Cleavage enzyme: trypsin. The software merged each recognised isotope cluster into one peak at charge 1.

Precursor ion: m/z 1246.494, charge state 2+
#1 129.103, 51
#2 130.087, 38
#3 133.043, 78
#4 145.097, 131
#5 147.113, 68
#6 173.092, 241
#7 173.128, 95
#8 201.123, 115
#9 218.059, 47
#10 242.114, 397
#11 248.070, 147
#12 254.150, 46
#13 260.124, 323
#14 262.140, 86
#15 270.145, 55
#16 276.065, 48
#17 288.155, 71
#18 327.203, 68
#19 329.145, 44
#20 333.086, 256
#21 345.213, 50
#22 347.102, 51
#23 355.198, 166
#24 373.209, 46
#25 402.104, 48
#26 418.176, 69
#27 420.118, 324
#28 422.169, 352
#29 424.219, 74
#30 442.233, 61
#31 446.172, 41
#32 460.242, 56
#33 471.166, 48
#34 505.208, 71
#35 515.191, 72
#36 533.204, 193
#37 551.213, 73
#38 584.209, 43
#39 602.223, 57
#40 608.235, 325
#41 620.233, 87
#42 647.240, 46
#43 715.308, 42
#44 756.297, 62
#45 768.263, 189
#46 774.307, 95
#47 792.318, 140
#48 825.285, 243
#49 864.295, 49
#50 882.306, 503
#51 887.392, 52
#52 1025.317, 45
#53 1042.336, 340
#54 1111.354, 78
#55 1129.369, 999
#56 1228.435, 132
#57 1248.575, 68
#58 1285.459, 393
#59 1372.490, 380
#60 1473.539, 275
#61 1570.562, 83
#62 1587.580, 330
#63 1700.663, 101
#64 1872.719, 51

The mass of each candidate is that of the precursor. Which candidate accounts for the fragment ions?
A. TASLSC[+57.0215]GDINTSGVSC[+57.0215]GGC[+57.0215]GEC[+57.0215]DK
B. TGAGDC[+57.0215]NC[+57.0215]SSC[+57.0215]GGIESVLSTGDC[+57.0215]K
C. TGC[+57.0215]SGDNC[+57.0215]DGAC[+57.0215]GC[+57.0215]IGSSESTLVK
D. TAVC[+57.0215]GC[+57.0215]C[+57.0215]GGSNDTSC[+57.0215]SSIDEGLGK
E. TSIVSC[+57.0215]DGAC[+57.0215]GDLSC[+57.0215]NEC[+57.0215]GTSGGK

A. Match counts for b and y ions: 22 for A, 2 for B, 1 for C, 2 for D and 1 for E.

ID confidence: confident
Annotated peaks: 1129.369 y10+; 882.306 y8+; 242.114 b3-H2O+; 1285.459 y12+; 1372.490 y13+; 422.169 y3+; 1042.336 y9+; 1587.580 y15+; 608.235 y5+; 420.118 SC[+57.0215]GD internal; 260.124 b3+; 1473.539 y14+; 333.086 C[+57.0215]GD internal; 825.285 y7+; 173.092 b2+; 533.204 y4-H2O+; 768.263 y6+; 355.198 b4-H2O+; 248.070 SC[+57.0215] internal; 792.318 b8+; 1228.435 y11+; 145.097 a2+; 201.123 SL internal; 1700.663 y16+; 774.307 b8-H2O+; 173.128 SL-CO internal; 262.140 y2+; 1570.562 y15-NH3+; 1111.354 y10-H2O+; 133.043 immonium C(cam); 551.213 y4+; 288.155 SLS internal; 418.176 LSC[+57.0215]G internal; 147.113 y1+; 442.233 b5-H2O+; 460.242 b5+; 270.145 SLS-H2O internal; 887.392 b9-H2O+; 129.103 y1-H2O+; 1872.719 y18+; 347.102 C[+57.0215]GE internal; 345.213 a4+; 864.295 y8-H2O+; 276.065 C[+57.0215]D internal; 218.059 C[+57.0215]G internal; 373.209 b4+; 1025.317 y9-NH3+; 446.172 C[+57.0215]GDI internal; 130.087 y1-NH3+